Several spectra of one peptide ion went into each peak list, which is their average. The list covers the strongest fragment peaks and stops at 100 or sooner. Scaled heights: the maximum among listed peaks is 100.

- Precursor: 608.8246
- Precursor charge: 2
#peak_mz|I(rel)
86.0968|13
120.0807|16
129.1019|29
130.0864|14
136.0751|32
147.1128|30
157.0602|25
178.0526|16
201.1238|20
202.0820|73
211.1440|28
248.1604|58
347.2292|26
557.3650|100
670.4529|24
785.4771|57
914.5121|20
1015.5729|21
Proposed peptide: SNTEDLPLVTK, probability 0.99
Modifications: none
Elemental formula: C52H89N13O20
Calculated mass: 1215.6347 Da
Bonds covered: 8 of 10
Protein's organism: Homo sapiens
Identified fragments: 557.37 = y5 | 202.08 = b2 | 248.16 = y2 | 785.48 = y7 | 147.11 = y1 | 129.10 = y1-H2O | 211.14 = int. LP | 347.23 = y3 | 670.45 = y6 | 1015.57 = y9 | 201.12 = int. VT | 914.51 = y8 | 130.09 = y1-NH3 | 86.10 = immonium L/I

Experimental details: Sample source (organism): Homo sapiens. Fragmentation = HCD.